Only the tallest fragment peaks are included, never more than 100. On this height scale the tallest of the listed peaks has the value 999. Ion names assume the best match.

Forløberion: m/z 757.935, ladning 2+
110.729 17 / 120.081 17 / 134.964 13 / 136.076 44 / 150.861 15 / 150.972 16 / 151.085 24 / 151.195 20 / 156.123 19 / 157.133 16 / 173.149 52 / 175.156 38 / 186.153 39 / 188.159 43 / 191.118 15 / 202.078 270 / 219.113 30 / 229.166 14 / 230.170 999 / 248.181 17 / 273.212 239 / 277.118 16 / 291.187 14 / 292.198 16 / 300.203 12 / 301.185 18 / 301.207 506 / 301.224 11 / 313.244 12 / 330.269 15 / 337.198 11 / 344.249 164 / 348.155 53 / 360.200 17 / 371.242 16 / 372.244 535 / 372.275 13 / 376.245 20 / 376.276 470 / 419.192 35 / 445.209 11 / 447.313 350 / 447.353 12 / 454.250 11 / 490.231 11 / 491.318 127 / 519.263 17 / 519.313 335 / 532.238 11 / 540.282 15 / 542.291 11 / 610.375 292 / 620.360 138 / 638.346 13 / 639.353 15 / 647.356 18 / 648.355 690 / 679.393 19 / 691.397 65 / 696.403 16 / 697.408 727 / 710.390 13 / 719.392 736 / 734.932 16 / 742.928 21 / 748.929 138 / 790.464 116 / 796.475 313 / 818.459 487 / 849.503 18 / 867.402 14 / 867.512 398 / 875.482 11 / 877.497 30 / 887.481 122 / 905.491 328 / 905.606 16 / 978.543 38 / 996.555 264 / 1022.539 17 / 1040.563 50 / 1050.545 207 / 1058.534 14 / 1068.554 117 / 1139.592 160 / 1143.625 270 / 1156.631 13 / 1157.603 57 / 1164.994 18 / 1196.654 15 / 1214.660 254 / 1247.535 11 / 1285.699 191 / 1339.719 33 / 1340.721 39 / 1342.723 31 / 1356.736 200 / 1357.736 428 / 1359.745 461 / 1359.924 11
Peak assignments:
* 120.081 = immonium F
* 136.076 = immonium Y
* 191.118 = int. AF-CO
* 219.113 = int. AF
* 230.170 = tag ion
* 273.212 = a(1)
* 277.118 = int. FE
* 301.207 = b(1)
* 344.249 = a(2)
* 348.155 = int. AFE
* 372.244 = b(2)
* 376.276 = y(1)
* 419.192 = int. AFEA
* 447.313 = y(2)
* 491.318 = a(3)
* 519.313 = b(3)
* 610.375 = y(3)
* 620.360 = a(4)
* 648.355 = b(4)
* 679.393 = y(4)-H2O
* 691.397 = a(5)
* 697.408 = y(4)
* 719.392 = b(5)
* 748.929 = parent-H2O^2+
* 790.464 = a(6)
* 796.475 = y(5)
* 818.459 = b(6)
* 849.503 = y(6)-H2O
* 867.512 = y(6)
* 877.497 = a(7)
* 887.481 = b(7)-H2O
* 905.491 = b(7)
* 978.543 = y(7)-H2O
* 996.555 = y(7)
* 1040.563 = a(8)
* 1050.545 = b(8)-H2O
* 1068.554 = b(8)
* 1139.592 = b(9)
* 1143.625 = y(8)
* 1196.654 = y(9)-H2O
* 1214.660 = y(9)
Proposed peptide: [TMT6plex]-AAFEAVSYAK[TMT6plex]
ID confidence: 99%
Formula: C65[13C]8H113N13[15N]2O19
Monoisotopic mass: 1513.8546 Da
Matched intensity: 80%
Cleavages seen: 9 of 9
Precursor neutral mass: 1513.855 Da
Order taken from the database: none

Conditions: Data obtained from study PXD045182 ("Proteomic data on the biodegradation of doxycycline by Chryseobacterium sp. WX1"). Sample from Chryseobacterium sp. P567. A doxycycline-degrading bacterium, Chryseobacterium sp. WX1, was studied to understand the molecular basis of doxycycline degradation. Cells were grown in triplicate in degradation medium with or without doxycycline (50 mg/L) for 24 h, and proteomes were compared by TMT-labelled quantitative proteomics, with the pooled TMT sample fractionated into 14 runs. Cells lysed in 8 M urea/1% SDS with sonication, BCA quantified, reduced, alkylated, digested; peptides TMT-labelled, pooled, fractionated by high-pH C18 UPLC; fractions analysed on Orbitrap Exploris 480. Digestion protease: trypsin. The measurements used Orbitrap Exploris 480 as the mass spectrometer and HCD for fragmentation.